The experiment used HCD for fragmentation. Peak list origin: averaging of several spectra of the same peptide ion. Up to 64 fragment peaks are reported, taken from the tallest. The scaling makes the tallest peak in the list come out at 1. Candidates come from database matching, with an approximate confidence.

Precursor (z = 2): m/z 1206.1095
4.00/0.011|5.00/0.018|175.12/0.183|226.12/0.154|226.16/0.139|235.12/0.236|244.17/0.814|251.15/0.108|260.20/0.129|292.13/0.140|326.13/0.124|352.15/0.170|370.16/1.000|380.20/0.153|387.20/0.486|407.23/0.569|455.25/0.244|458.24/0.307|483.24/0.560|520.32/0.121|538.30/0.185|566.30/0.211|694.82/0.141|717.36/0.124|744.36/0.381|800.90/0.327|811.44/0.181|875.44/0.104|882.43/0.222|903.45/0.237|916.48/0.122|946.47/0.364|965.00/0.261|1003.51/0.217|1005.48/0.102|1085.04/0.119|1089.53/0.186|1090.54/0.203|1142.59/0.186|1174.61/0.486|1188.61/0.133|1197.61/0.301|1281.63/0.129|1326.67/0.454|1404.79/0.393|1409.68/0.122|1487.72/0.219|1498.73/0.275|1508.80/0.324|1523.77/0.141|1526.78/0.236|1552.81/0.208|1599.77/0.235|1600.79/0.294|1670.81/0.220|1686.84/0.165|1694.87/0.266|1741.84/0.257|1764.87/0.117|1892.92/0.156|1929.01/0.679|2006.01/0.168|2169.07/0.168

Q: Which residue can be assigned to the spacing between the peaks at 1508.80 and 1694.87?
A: Between the peaks lies a gap of 186.07, matching tryptophan (W), for which the residue mass is 186.08.

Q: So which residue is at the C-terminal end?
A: Lysine, symbol K.

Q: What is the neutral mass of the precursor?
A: Result 2410.204 Da; calc: (m/z − 1.00728) × 2.

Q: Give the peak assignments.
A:
370.16  b3+
244.17  y2+
1929.01  y15+
407.23  y3+
483.24  b4+
744.36  b12++
946.47  b15++
800.90  b13++
1508.80  y12+
1197.61  precursor-NH3++
1600.79  b13+
1694.87  y13+
965.00  y15++
455.25  a4+
903.45  b7+
235.12  internal PH
882.43  b14++
1487.72  b12+
1090.54  b8+ isotope
1089.53  b8+
811.44  y6+
352.15  b3-H2O+
694.82  b11++
292.13  internal YQ
226.16  y2-H2O+
717.36  b6+
916.48  y14++
520.32  y4+
251.15  internal HL
875.44  a7+

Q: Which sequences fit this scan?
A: MTHLPHWWQNGVIYQIYPK (prob. 99%)

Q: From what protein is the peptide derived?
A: Trehalose-6-phosphate hydrolase (treC, P28904), residues 1 to 19.

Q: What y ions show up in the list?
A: y2, y3, y4, y6, y12, y13, y14 and y15.